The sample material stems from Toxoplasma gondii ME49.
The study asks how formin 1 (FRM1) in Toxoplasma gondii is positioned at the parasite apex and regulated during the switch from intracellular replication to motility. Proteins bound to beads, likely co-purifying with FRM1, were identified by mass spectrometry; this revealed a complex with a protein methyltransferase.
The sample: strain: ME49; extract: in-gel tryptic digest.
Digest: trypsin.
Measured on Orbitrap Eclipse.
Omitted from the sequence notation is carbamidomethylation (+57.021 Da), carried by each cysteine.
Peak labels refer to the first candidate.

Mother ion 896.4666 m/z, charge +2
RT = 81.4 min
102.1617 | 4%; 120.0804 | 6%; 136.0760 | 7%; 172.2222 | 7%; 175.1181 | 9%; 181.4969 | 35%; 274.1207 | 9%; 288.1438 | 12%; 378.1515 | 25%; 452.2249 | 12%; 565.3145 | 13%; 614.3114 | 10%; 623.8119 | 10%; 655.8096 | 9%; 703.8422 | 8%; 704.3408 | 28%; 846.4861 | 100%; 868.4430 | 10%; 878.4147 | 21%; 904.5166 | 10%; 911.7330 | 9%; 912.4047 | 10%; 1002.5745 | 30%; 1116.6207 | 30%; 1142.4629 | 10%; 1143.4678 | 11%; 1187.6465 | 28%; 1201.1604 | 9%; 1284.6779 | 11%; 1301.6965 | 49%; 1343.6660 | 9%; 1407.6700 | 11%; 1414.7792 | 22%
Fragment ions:
175.1181 y1 +R
452.2249 y3 +YN
565.3145 y4 +L
846.4861 y7 +PIA
1002.5745 y9 +GV
1116.6207 y10 +N
1187.6465 y11 +A
1301.6965 y12 +N
1414.7792 y13 +I
378.1515 b3 +VMM[Oxidation]
1284.6779 y12-NH3
136.0760 Y immonium
Call: VMM[Oxidation]INANGVPIALYNR (prob. 70%); else VM[Oxidation]MINANGVPIALYNR (prob. 30%)
Protein match: non-specific serine/threonine protein kinase (ROP16, A0A125YY08); Taxon: Toxoplasma gondii